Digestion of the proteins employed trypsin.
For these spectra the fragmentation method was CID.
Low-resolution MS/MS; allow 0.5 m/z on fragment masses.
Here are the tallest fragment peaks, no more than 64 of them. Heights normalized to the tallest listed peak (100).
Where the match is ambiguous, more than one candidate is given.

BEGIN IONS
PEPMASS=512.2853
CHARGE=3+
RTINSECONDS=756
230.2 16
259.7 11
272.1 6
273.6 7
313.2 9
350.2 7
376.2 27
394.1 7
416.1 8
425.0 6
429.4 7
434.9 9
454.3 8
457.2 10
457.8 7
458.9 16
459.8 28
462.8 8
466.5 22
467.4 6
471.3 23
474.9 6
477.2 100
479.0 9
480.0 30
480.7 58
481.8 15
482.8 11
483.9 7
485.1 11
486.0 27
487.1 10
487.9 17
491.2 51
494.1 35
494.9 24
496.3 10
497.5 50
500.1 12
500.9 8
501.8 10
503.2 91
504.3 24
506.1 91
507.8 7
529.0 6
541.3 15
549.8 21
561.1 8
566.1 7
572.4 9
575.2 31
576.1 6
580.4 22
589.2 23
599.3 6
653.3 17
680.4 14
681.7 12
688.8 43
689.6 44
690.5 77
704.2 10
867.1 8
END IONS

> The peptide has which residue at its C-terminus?
K, that is, lysine.

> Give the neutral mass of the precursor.
Neutral mass: 1533.834 Da; formula: (m/z − 1.00728) × 3.

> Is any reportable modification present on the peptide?
Yes, the peptide bears a TMT 6/10/11-plex tag on the N-terminus, carbamidomethylation on C2 and a TMT 6/10/11-plex tag on K9.

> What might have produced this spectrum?
[TMT6plex]-RC[Carbamidomethyl]PTSEAQK[TMT6plex] [probable]

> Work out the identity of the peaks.
273.6 = b2^2, 376.2 = y1, 416.1 = b5^2, 480.7 = b6^2, 506.1 = prec-H2O^3, 575.2 = y3 or y8^2, 580.4 = b8^2, 704.2 = y4